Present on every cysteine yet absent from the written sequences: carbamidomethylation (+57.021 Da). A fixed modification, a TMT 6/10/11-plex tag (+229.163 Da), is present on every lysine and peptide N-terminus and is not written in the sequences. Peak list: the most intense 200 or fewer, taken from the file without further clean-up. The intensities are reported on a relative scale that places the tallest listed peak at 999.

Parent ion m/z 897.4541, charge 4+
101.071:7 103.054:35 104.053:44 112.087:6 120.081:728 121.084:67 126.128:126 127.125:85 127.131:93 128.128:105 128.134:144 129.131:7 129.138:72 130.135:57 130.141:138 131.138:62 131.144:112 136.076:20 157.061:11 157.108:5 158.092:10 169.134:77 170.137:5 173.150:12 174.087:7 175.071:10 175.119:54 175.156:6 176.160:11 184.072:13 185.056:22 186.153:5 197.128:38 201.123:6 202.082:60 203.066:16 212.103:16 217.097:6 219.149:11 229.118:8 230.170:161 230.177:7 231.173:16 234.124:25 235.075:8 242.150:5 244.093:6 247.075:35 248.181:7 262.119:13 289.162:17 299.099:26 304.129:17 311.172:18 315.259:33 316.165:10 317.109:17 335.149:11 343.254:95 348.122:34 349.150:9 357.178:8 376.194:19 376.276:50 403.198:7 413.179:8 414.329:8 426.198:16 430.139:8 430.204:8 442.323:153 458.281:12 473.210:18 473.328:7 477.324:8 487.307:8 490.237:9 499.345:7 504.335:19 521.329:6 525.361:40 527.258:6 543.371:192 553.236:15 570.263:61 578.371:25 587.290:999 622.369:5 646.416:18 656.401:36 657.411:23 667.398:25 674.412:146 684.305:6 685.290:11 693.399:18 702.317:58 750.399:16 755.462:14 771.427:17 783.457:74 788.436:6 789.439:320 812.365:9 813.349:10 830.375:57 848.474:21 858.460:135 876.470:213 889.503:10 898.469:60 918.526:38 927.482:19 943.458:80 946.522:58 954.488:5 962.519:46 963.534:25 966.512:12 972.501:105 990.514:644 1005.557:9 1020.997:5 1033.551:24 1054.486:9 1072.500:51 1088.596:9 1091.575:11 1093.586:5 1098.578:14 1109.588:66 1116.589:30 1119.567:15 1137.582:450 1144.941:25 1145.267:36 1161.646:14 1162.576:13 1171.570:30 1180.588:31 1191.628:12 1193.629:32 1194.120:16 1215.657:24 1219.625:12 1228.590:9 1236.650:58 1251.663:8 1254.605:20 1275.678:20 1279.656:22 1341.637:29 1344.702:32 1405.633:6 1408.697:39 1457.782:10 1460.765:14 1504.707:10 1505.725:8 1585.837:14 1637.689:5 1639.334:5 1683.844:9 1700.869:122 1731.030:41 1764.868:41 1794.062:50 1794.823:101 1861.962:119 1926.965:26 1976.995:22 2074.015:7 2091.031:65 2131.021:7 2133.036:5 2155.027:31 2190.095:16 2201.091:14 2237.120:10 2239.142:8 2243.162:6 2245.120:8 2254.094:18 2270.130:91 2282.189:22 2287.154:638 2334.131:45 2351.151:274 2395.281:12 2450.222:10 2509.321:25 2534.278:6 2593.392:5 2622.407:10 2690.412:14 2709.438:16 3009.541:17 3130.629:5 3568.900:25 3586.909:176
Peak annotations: y5 587.290, imm F 120.081, b7 990.514, y18-CH4SO 2287.154, b8 1137.582, b5 789.439, y18 2351.151, b6 876.470, b3 543.371, cleaved tag 230.170, b2 442.323, b4 674.412, reporter 128.134, reporter 130.141, b6-H2O 858.460, reporter 126.128, y14-CH4SO 1861.962, reporter 131.144, reporter 128.128, b7-H2O 972.501, b1 343.254, reporter 127.131, reporter 127.125, y8 943.458, VP-CO internal 169.134, PVNDK internal 783.457, reporter 129.138, imm F isotope 121.084, a8 1109.588, y16-CH4SO 2091.031, reporter 131.138, y5-NH3 570.263, SN internal 202.082, b9 1236.650, PVNDKY internal 946.522, y6 702.317, y7 830.375, reporter 130.135, y1 175.119, y9 1072.500, a7 962.519, y18-NH3 2334.131, imm M 104.053, b3-H2O 525.361, VP internal 197.128, b4-H2O 656.401, MD internal 247.075, TMD internal 348.122, a1 315.259, y16 2155.027, y10 1171.570, y12-CH4SO 1341.637, DSN-H2O internal 299.099, NF-CO internal 234.124, y15-CH4SO 1976.995, DS-H2O internal 185.056, a6 848.474, y11-CH4SO 1254.605, imm Y 136.076, y3 376.194, y4-NH3 473.210, PVN internal 311.172, a4 646.416, y17 2254.094, DSN internal 317.109, b5-H2O 771.427, y2 289.162, PVND internal 426.198, PN internal 212.103, NDKY internal 750.399, y17-CH4SO 2190.095, cleaved tag isotope 231.173, DS internal 203.066, b8-H2O 1119.567, NF internal 262.119, SN-H2O internal 184.072, b9-NH3 1219.625, y6-NH3 685.290, b15^2+ 1091.575, DS-CO internal 175.071, y7-NH3 813.349, y13-CH4SO 1504.707, y1-NH3 158.092, y19 2450.222, y7-H2O 812.365, SNF internal 349.150, y9-H2O 1054.486, y4 490.237, SM(+15.99) internal 235.075, LQD internal 357.178, a2 414.329, VE internal 229.118, PNSN internal 413.179, reporter 129.131, imm Q 101.071, SN-CO internal 174.087, VT internal 201.123, KY internal 521.329, imm R-NH3 112.087, y6-H2O 684.305, y12 1405.633, QD internal 244.093, LQ internal 242.150, y1-H2O 157.108, y15^2+ 1020.997, VP-CO internal isotope 170.137
Putative peptide: IVTMDSNFVPVNDKYSM(+15.99)VELQDPNSNR
Certainty: high, 99%
Next best: none found
Theoretical neutral mass: 3585.7849 Da | Error: +0.7 ppm | Intensity explained: 81% | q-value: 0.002 | Taxon: Homo sapiens | Measured neutral mass: 3585.787 Da | Order not fixed by the main ion series: D13-Y15, S16-M17

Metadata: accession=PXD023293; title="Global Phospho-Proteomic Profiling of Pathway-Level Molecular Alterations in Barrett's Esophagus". The sample derives from Homo sapiens. Recorded for this sample: material: esophageal biopsy; multiplexed: Barrett's esophagus, paired adjacent normal and non-Barrett's control biopsies. Protein digestion was performed with trypsin. MS used: Q Exactive HF-X. Fragment peaks have been charge-reduced to 1+ wherever their charge could be determined.